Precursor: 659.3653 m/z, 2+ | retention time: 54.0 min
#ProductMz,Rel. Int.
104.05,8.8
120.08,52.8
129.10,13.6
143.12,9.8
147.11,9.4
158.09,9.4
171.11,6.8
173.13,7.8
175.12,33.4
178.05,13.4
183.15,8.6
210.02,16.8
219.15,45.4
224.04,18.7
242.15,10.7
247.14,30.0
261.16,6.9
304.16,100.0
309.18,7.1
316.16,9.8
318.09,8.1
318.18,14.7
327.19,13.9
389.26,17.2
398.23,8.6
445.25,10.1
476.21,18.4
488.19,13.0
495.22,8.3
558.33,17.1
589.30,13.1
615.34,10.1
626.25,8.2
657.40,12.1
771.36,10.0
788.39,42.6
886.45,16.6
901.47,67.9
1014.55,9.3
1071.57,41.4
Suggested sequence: VFGILQALGDER - 0.90
Intensity explained: 66%; Bonds covered: 8 of 11; Observed mass: 1316.716 Da; Residues whose order the peaks leave open: V1-F2, Q6-A7, G9-D10
Assigned peaks:
304.16 → b3
901.47 → y8
120.08 → imm F
219.15 → a2
788.39 → y7
1071.57 → y10
175.12 → y1
247.14 → b2
476.21 → y4
318.18 → int FGI
589.30 → y5
242.15 → int LQ
771.36 → y7-NH3
143.12 → int GI-CO
158.09 → y1-NH3
1014.55 → b10
171.11 → int GI

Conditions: Enzymatic digestion was performed using trypsin. Recorded on Q Exactive HF.